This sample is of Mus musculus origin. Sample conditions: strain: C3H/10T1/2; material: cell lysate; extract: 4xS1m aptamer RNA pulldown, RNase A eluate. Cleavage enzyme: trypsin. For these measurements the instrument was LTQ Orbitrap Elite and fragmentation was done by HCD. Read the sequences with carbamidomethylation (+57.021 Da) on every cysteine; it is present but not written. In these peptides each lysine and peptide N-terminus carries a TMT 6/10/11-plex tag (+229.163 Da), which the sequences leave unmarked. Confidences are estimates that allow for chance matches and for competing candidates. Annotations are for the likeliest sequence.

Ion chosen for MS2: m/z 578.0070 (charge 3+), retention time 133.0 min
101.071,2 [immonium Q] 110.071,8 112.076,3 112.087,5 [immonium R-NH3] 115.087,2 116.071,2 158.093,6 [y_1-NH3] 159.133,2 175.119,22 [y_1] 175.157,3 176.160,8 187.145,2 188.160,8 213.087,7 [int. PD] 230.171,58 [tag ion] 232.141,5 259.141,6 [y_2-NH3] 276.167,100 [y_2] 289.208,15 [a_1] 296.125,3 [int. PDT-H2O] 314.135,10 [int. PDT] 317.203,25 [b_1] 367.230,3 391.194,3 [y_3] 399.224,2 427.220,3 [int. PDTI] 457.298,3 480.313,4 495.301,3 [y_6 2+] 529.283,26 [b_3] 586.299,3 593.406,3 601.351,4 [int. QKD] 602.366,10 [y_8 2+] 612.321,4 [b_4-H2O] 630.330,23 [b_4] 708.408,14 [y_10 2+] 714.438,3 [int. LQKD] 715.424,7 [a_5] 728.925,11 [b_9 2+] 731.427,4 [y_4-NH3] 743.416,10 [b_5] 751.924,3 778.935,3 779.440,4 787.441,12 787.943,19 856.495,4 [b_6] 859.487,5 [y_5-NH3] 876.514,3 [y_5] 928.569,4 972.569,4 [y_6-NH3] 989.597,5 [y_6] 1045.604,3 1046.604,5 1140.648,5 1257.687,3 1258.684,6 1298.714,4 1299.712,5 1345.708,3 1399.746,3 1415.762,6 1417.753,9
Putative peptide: SPDTILQKDTR (confident)
Mods: only the fixed ones
Molecular formula: C69[13C]8H132N18[15N]2O24
Theoretical neutral mass: 1730.9932 Da
Precursor error: +3.4 ppm
Share of listed intensity explained: 72%
Backbone bonds with an ion: 8 of 10
Observed mass: 1730.999 Da
Residues the ladder does not order: P2-D3, Q7-K8